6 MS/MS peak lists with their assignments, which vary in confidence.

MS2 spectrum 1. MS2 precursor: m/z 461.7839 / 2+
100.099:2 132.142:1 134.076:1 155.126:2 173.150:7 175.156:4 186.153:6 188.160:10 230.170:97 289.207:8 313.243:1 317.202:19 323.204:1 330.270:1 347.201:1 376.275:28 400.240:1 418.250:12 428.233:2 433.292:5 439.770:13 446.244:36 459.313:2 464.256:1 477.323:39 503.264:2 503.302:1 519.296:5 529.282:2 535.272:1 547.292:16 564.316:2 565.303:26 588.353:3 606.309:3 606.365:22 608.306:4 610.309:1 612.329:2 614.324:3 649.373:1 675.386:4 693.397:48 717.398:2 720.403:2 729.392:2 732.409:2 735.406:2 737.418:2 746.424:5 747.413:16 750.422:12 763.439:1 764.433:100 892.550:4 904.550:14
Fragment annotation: none
Potential peptides: unassigned

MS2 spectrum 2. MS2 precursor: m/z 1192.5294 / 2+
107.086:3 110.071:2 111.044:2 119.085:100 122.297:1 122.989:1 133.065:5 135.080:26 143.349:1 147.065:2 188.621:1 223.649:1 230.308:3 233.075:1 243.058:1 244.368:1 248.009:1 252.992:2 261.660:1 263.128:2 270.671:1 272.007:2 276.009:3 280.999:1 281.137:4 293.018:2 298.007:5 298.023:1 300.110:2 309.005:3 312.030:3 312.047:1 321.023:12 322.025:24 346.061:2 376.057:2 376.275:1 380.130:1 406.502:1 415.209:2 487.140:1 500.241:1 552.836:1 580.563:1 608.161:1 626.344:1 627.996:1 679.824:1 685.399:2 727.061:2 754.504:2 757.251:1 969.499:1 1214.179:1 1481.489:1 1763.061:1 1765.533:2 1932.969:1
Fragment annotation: none
Potential peptides: none found

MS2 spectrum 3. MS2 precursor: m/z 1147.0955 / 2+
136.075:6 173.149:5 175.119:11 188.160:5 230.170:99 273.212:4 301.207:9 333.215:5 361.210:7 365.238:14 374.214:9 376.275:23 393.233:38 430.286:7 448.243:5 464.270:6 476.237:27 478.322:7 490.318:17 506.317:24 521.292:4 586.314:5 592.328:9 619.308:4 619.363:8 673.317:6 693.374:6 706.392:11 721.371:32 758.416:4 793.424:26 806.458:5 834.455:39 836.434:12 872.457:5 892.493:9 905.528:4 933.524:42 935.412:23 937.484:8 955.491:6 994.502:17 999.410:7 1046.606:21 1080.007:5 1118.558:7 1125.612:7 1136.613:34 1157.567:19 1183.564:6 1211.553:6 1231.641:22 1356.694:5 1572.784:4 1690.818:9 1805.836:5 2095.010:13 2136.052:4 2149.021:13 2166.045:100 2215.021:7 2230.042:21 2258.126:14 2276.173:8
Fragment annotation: none
Potential peptides: no confident match

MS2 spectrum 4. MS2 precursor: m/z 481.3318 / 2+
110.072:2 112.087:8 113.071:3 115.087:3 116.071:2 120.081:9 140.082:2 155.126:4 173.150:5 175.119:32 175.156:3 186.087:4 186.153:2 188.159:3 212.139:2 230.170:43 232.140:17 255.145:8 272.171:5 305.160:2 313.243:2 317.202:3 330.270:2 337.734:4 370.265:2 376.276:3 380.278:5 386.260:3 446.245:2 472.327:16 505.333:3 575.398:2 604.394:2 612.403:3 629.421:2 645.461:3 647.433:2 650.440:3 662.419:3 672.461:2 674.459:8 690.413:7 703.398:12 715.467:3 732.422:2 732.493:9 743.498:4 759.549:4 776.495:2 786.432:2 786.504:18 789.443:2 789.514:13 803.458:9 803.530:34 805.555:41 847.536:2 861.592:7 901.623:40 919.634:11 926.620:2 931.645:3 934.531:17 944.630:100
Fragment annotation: none
Potential peptides: no confident match

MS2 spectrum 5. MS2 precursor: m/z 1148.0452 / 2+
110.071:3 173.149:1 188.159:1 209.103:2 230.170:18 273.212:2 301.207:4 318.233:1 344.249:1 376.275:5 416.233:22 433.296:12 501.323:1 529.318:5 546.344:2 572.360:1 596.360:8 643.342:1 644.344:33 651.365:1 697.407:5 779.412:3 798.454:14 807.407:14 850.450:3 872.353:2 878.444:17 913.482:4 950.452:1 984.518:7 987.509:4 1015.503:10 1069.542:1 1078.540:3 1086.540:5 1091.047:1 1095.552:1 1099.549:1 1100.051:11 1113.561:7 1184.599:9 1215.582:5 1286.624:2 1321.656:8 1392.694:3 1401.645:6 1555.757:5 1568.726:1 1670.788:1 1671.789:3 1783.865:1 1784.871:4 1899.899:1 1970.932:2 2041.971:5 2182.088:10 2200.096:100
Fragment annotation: none
Potential peptides: no reliable match

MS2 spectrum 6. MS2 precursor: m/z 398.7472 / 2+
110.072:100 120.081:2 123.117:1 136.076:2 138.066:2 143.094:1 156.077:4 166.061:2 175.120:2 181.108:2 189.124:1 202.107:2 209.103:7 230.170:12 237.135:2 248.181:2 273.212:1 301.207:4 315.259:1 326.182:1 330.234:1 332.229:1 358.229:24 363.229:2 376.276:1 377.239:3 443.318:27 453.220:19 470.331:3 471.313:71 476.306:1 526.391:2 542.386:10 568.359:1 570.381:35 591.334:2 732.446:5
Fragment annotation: none
Potential peptides: no reliable match

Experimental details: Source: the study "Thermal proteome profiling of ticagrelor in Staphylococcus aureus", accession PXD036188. Organism(s): Staphylococcus aureus. The digestion used trypsin. Acquisition was done on Q Exactive.